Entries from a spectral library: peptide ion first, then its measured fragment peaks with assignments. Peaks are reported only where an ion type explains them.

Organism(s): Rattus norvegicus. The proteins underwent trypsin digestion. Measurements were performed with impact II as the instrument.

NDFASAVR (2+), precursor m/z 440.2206
175.117	16	y1
202.084	34	a2
212.102	12	ASA-H2O internal
230.077	57	b2
230.115	12	ASA internal
257.164	18	y2-NH3
274.189	22	y2
328.200	10	y3-NH3
345.224	32	y3
360.119	15	b3-NH3
377.142	22	b3
415.234	8	y4-NH3
432.258	69	y4
485.281	22	y5-H2O
503.294	100	y5
650.363	47	y6
765.378	9	y7
Confidence: confident

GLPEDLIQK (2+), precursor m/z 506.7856
199.106	2	PE-CO internal
227.100	2	PE internal
229.120	2	DL internal
258.145	3	y2-NH3
275.167	3	y2
342.128	11	PED internal
342.202	2	DLI internal
388.253	4	y3
455.214	10	LPED internal
501.339	4	y4
568.295	5	PEDLI internal
616.365	12	y5
696.351	4	PEDLIQ internal
745.407	12	y6
842.459	100	y7
Confidence: confident